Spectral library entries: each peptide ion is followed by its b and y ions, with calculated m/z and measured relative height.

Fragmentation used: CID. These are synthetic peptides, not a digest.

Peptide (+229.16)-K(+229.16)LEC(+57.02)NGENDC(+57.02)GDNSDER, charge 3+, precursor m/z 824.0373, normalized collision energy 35
294.218 1 b1^2
304.162 30 y2
350.760 2 b2^2
415.281 6 b3^2
495.296 3 b4^2
506.221 1 y4
552.318 8 b5^2
580.829 6 b6^2
587.428 3 b1
620.263 25 y5
645.350 20 b7^2
700.512 2 b2
702.371 14 b8^2
735.290 2 y6
759.885 63 b9^2
792.312 19 y7
829.555 2 b3
839.900 3 b10^2
868.411 2 b11^2
925.924 50 b12^2
952.343 24 y8
982.946 6 b13^2
989.585 2 b4
1026.462 2 b14^2
1067.369 7 y9
1083.975 100 b15^2
1103.628 2 b5
1148.497 10 b16^2
1181.412 8 y10
1289.692 4 b7
1367.476 3 y12
1403.735 1 b8
1481.519 2 y13
1518.762 3 b9
1641.550 2 y14

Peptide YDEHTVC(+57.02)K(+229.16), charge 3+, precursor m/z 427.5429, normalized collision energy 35
268.657 47 y2^2
273.103 2 b4^2
279.098 25 b2
318.191 7 y3^2
323.627 4 b5^2
368.715 8 y4^2
373.161 23 b6^2
376.276 40 y1
408.140 11 b3
437.244 9 y5^2
453.177 8 b7^2
501.766 66 y6^2
536.306 100 y2
545.199 6 b4
559.279 95 y7^2
635.375 5 y3
646.247 9 b5
736.422 3 y4
745.315 11 b6

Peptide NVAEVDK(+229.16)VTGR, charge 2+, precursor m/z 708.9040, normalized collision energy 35
214.119 3 b2
232.140 1 y2
285.156 4 b3
333.188 2 y3
395.261 100 y5^2
414.198 5 b4
432.257 3 y4
452.774 4 y6^2
502.309 17 y7^2
513.267 2 b5
566.830 4 y8^2
593.337 2 b9^2
602.348 26 y9^2
621.848 5 b10^2
628.294 6 b6
651.883 11 y10^2
789.514 20 y5
904.541 10 y6
985.552 6 b7
1003.610 9 y7
1084.620 6 b8
1132.652 7 y8
1185.668 2 b9
1203.689 11 y9
1242.689 10 b10

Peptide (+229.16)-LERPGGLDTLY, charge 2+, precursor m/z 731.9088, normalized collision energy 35
295.165 1 y2
343.254 3 b1
472.297 6 b2
476.793 2 b7^2
534.306 100 b8^2
584.830 21 b9^2
624.324 1 y5
628.398 5 b3
641.372 40 b10^2
835.420 4 y8
952.578 1 b7
991.521 4 y9
1067.605 3 b8
1120.563 3 y10
1168.652 3 b9
1281.736 1 b10

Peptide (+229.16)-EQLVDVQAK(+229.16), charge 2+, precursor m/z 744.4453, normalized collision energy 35
359.213 16 b1
376.276 18 y1
447.313 18 y2
487.271 23 b2
575.371 22 y3
600.355 29 b3
674.440 92 y4
699.424 31 b4
789.467 38 y5
814.451 100 b5
888.535 28 y6
913.519 18 b6
1001.619 17 y7
1041.578 19 b7
1112.615 19 b8
1129.678 16 y8

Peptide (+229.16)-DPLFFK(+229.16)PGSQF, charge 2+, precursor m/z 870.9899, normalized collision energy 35
345.197 60 b1
442.250 4 b2
535.251 33 y5
555.334 13 b3
603.868 49 b6^2
652.394 7 b7^2
680.905 9 b8^2
698.895 6 y10^2
702.402 28 b4
724.421 21 b9^2
788.450 100 b10^2
849.471 32 b5
892.509 24 y6
1039.577 24 y7
1186.646 17 y8
1206.729 43 b6
1299.730 3 y9
1396.783 95 y10
1447.835 1 b9

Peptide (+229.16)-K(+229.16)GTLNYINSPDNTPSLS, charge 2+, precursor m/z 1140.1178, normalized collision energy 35
403.219 11 y4
504.266 3 y5
587.428 11 b1
618.309 2 y6
644.450 3 b2
681.911 26 b8^2
725.427 28 b9^2
745.497 5 b3
773.953 4 b10^2
830.389 26 y8
831.467 91 b11^2
858.581 12 b4
888.488 36 b12^2
917.421 100 y9
939.012 72 b13^2
972.624 28 b5
987.538 3 b14^2
1031.464 44 y10
1087.597 61 b16^2
1248.772 63 b7
1307.611 2 y12
1362.815 50 b8
1421.654 7 y13
1449.847 54 b9
1661.926 14 b11
1775.969 8 b12
1877.017 17 b13

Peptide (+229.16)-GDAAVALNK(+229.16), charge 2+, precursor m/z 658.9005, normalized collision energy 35
287.192 8 b1
376.276 34 y1
402.219 97 b2
422.776 4 y6^2
473.256 34 b3
490.319 50 y2
544.293 69 b4
603.403 49 y3
643.361 76 b5
674.440 86 y4
714.398 55 b6
773.508 48 y5
827.482 39 b7
844.545 32 y6
915.582 100 y7
941.525 28 b8
1030.609 13 y8

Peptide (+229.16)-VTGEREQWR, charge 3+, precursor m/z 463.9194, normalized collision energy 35
175.119 21 y1
245.132 1 y3^2
309.653 2 y4^2
329.239 14 b1
361.198 17 y2
386.729 21 b5^2
387.704 79 y5^2
430.286 19 b2
451.251 31 b6^2
452.225 25 y6^2
480.736 4 y7^2
487.308 22 b3
489.257 34 y3
515.280 40 b7^2
531.260 23 y8^2
608.320 61 b8^2
616.350 100 b4
618.299 90 y4
1029.553 3 b7
1061.512 1 y8

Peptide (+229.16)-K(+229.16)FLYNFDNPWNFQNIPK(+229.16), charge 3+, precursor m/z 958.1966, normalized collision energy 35
376.276 7 y1
424.294 1 b3^2
473.328 67 y2
505.826 1 b4^2
545.316 2 y7^2
562.847 5 b5^2
586.413 7 y3
587.428 4 b1
636.381 4 b6^2
686.882 11 y9^2
693.895 42 b7^2
700.456 14 y4
734.497 2 b2
743.904 1 y10^2
750.916 35 b8^2
799.443 9 b9^2
801.417 1 y11^2
828.514 14 y5
847.581 3 b3
892.482 17 b10^2
931.973 1 y13^2
949.504 4 b11^2
975.582 12 y6
1010.644 4 b4
1023.038 31 b12^2
1070.047 1 y15^2
1087.067 25 b13^2
1089.625 12 y7
1124.687 3 b5
1144.089 45 b14^2
1200.631 100 b15^2
1271.755 3 b6
1275.705 3 y8
1372.757 6 y9
1386.782 14 b7
1486.800 5 y10
1500.825 16 b8
1783.957 1 b10

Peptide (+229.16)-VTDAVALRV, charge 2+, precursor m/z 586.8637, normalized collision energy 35
274.187 1 y2
329.239 13 b1
387.271 2 y3
430.286 4 b2
458.309 4 y4
528.324 42 b8^2
545.313 100 b3
557.377 5 y5
616.350 12 b4
628.414 96 y6
715.419 21 b5
743.441 6 y7
786.456 29 b6
844.489 26 y8
899.540 11 b7